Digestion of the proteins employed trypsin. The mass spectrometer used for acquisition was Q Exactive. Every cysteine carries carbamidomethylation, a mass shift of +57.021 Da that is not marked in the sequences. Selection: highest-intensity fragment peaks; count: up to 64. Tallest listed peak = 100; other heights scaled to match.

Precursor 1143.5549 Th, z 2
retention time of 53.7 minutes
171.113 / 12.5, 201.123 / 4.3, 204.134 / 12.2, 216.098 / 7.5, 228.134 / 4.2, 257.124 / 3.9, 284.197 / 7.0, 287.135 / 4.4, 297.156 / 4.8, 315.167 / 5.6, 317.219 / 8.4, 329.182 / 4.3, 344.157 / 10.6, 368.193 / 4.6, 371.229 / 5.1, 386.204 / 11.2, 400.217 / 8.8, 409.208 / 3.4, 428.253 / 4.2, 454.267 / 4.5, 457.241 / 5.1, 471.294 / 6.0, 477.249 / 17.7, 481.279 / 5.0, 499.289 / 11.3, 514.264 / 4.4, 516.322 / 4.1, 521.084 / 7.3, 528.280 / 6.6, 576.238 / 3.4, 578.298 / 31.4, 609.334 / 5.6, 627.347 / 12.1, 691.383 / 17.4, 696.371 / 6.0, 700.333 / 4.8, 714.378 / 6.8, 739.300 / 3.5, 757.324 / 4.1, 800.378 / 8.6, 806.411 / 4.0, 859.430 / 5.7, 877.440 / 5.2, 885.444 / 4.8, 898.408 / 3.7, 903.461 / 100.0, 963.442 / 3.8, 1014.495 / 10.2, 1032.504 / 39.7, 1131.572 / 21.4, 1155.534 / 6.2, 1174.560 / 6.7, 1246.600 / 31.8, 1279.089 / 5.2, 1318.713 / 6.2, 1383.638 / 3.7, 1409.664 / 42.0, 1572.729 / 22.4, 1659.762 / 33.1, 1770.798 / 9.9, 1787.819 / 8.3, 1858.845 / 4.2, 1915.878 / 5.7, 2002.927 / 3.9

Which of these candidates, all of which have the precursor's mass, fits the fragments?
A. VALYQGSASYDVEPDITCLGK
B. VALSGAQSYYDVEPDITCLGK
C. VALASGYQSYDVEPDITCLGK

B, i.e. VALSGAQSYYDVEPDITCLGK.

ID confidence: almost certain
Peaks accounted for: {"171.11": "b2", "201.12": "internal LS", "204.13": "y2", "216.10": "internal QS", "257.12": "internal GAQ", "284.20": "b3", "287.14": "internal AQS", "317.22": "y3", "329.18": "internal ALSG", "344.16": "internal SGAQ", "371.23": "b4", "428.25": "b5", "471.29": "a6", "477.25": "y4", "481.28": "b6-H2O", "499.29": "b6", "578.30": "y5", "609.33": "b7-H2O", "627.35": "b7", "691.38": "y6", "696.37": "b8-H2O", "700.33": "internal PDITCL", "714.38": "b8", "806.41": "y7", "859.43": "b9-H2O", "877.44": "b9", "885.44": "y8-H2O", "903.46": "y8", "1014.50": "y9-H2O", "1032.50": "y9", "1131.57": "y10", "1155.53": "b11", "1246.60": "y11", "1383.64": "b13", "1409.66": "y12", "1572.73": "y13", "1659.76": "y14", "1770.80": "y15-NH3", "1787.82": "y15", "1858.85": "y16", "1915.88": "y17", "2002.93": "y18"}